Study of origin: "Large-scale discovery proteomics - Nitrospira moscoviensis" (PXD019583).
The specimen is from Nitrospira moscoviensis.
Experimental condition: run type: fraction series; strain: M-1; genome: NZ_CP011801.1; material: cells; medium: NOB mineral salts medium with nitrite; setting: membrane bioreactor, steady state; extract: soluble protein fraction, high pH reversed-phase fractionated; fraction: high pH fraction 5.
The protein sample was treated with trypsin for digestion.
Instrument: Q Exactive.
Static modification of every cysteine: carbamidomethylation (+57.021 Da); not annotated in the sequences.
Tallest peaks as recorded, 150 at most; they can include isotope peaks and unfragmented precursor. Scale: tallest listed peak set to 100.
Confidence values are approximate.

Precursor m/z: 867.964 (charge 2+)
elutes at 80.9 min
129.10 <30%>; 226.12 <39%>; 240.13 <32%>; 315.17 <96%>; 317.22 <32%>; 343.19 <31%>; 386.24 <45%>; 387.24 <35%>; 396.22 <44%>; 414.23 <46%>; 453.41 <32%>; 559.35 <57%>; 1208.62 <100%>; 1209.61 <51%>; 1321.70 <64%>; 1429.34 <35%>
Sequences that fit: {"ASVGVIGGSGLYDIEGLK": "90%"}
Mods: none; Molecular formula: C77H127N19O26; Theoretical neutral mass: 1733.9200 Da; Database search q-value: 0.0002; From protein: S-methyl-5'-thioadenosine phosphorylase (mtnP, A0A0K2GHH8); Protein positions: 10-27; Taxon: Nitrospira moscoviensis; Neutral mass: 1733.913 Da; Stretches of unproven order: A1-G4, G7-D13, I14-E15, G16-K18
Assigned peaks: 1208.62 [y12] | 315.17 [b4] | 1321.70 [y13] | 559.35 [y5] | 414.23 [b5] | 386.24 [a5] | 396.22 [b5-18] | 317.22 [y3] | 240.13 [b3-18] | 129.10 [y1-18]